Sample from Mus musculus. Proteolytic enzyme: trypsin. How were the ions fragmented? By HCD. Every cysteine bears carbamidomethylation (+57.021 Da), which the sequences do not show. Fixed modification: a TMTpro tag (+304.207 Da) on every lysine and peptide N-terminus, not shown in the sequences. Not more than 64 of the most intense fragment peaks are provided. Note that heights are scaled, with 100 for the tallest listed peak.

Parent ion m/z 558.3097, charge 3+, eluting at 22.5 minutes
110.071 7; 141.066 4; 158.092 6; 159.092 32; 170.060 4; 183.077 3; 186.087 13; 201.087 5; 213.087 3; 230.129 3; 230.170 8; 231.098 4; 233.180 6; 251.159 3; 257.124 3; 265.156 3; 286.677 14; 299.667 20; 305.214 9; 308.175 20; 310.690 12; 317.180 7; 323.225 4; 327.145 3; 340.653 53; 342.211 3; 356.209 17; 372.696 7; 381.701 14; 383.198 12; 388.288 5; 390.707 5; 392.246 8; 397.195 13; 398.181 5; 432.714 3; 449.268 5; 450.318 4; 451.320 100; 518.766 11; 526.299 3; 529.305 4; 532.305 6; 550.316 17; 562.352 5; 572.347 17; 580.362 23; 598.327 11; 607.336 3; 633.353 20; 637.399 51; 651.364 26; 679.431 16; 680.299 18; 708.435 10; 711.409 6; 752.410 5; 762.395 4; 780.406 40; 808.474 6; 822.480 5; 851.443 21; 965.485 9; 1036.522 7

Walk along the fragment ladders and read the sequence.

For precursor m/z 558.3097 and charge 3+: neutral mass 1671.907 Da.

y ladder from the C-terminus, baseline water + proton = 19.018:
y1 451.320: +432.302 = K(+304.21)
y2 637.399: +186.079 = W
y3 708.435: +71.036 = A
y4 822.480: +114.045 = N
Step from the last y ion to MH+: 850.43 = unidentified residues

The b ladder begins at 1.007 (a proton) and is read from the N-terminus:
b1 392.246: +391.239 = S with the terminal +304.21
b2 449.268: +57.022 = G
b3 550.316: +101.048 = T
b4 651.364: +101.048 = T
b5 780.406: +129.042 = E
b6 851.443: +71.037 = A
b7 965.485: +114.042 = N
b8 1036.522: +71.037 = A
Difference between MH+ less water and the last b ion: 618.38 = perhaps K(+304.21) + W (order unknown)

It matches SGTTEANAWK, which is 1671.908 Da by calculation.

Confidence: confident
Annotated peaks: {"AN-CO internal": 158.092, "Imm-W": 159.092, "EA-H2O internal": 183.077, "AN internal": 186.087, "EA internal": 201.087, "TE-H2O internal": 213.087, "TE internal": 231.098, "ANA internal": 257.124, "whole tag": 305.214, "y2-NH3++": 310.690, "b1+": 392.246, "b2+": 449.268, "y1+": 451.320, "b3-H2O+": 532.305, "b3+": 550.316, "b4-H2O+": 633.353, "y2+": 637.399, "b4+": 651.364, "y3+": 708.435, "a5+": 752.410, "b5-H2O+": 762.395, "b5+": 780.406, "y4+": 822.480, "b6+": 851.443, "b7+": 965.485, "b8+": 1036.522}